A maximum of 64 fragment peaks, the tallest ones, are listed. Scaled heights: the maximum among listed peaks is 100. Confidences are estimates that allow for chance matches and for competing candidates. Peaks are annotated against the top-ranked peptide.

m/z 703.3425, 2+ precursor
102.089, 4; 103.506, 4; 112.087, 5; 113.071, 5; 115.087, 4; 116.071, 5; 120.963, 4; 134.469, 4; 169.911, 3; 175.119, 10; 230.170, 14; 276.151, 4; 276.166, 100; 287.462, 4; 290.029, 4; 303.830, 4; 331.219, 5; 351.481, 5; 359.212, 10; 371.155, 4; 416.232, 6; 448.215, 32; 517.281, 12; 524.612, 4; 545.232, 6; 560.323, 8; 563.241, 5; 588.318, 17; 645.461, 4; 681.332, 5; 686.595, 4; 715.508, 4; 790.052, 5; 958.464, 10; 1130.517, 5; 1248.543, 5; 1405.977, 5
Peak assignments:
y1 175.119
y2 276.166
y4 448.215
y5 563.241
b1 359.212
b2 416.232
b3 517.281
b4 588.318
b8 958.464
b10 1130.517
y5-H2O 545.232
a1 331.219
a4 560.323
int. PSAN[Deamidated] 371.155
Imm-R-NH3 112.087
intact tag 230.170
Candidate: [TMT6plex]-EGTAPSAN[Deamidated]GDTR [confident, 99%]
Formula: C53[13C]4H93N16[15N]O24
Calculated mass: 1404.6684 Da
Precursor mass error: +1.5 ppm
Bonds covered: 8 of 11
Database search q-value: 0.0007
Source protein: High mobility group nucleosome-binding domain-containing protein 3 (HMGN3, A0A5F9D7D2)
Neutral mass: 1404.670 Da
Stretches of unproven order: P5-A7, G9-D10

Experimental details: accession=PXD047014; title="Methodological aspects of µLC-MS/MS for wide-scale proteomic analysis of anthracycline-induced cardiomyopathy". Taxon: Oryctolagus cuniculus. LV myocardium lysed in SDC/urea, TCEP/MMTS, acetone precipitation, Lys-C/trypsin digestion, TMT 10-plex labelling and pooling, high-pH reversed-phase fractionation, microflow (HALO C18, 1 mm) or nanoflow LC on Q Exactive Plus, positive mode MS2. Conditions of this sample: strain: New Zealand White; material: left ventricular myocardium; tmt channels: daunorubicin-treated and saline control, 3 animals each. Protease used: trypsin. Fragmentation type: HCD.